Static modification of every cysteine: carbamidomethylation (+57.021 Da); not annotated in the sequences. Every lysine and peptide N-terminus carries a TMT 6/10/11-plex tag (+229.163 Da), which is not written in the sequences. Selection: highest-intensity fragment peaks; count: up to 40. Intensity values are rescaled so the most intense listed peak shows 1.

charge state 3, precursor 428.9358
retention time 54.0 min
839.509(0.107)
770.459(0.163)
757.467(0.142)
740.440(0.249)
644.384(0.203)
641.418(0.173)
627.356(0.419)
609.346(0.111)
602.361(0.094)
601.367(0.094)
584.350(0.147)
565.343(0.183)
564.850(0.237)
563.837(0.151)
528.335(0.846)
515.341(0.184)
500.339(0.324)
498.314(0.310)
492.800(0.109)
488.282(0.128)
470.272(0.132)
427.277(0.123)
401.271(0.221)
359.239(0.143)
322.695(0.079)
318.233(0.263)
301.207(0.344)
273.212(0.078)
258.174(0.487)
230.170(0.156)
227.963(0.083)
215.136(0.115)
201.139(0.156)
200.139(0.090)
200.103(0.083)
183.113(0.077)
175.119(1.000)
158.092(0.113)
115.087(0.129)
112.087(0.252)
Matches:
* AQVIEALRR: 99%
Mods: only the fixed ones
Precursor error: -1.6 ppm
Matched intensity: 73%
Bonds covered: 5 of 8
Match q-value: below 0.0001
Source protein: Large ribosomal subunit protein uL16 (RpL10, O61231)
Protein positions: 146-154
Organism: Drosophila melanogaster
Residues the ladder does not order: Q2-V3, A6-R8
Fragment assignments:
m/z 112.087: Imm-R-NH3
m/z 158.092: y1-NH3
m/z 175.119: y1
m/z 230.170: cleaved tag
m/z 258.174: y4++
m/z 273.212: a1
m/z 301.207: b1
m/z 322.695: y5++
m/z 401.271: a2
m/z 427.277: y3-NH3
m/z 470.272: internal EALR
m/z 492.800: y8++
m/z 498.314: y4-NH3
m/z 500.339: a3
m/z 515.341: y4
m/z 528.335: b3
m/z 627.356: y5-NH3
m/z 641.418: b4
m/z 644.384: y5
m/z 740.440: y6-NH3
m/z 757.467: y6
m/z 770.459: b5
m/z 839.509: y7-NH3

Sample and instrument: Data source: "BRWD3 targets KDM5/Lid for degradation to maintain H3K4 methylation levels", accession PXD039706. Sampled organism(s): Drosophila melanogaster. The protease used was trypsin. Peptides were fragmented with HCD and the spectra were recorded on Orbitrap Fusion.